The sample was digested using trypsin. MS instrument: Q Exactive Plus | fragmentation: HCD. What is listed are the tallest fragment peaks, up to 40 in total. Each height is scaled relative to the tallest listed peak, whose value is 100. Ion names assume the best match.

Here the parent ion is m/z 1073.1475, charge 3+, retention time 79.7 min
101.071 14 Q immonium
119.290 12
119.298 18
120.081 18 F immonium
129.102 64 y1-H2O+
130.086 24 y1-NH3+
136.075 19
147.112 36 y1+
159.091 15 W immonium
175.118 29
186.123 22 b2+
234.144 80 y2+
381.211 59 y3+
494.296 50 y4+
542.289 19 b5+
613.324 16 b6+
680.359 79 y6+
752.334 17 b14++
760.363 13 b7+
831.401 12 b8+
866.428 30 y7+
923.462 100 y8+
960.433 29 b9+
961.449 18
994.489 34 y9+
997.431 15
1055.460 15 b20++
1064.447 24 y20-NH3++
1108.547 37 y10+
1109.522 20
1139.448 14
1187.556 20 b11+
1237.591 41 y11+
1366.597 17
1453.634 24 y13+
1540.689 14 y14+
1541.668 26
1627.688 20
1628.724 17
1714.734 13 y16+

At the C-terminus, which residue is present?
Lysine, symbol K.

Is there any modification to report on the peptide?
Yes, oxidation on M7.

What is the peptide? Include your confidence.
GKVEQAM(ox)AELNDNSSSSSEENAGWGELFSK
Estimated confidence: 99%

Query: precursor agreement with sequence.
The m/z calculates to 1073.1457, so the error is +1.7 ppm.

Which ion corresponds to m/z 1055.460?
m/z 1055.460, ion b20++, the first 20 residues (GKVEQAMAELNDNSSSSSEE), charge 2+.

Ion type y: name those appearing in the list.
y1, y2, y3, y4, y6, y7, y8, y9, y10, y11, y13, y14 and y16.

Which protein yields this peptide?
Major facilitator superfamily (MFS) profile domain-containing protein (AXG93_215s1190, A0A176W2M8), residues 313 to 342.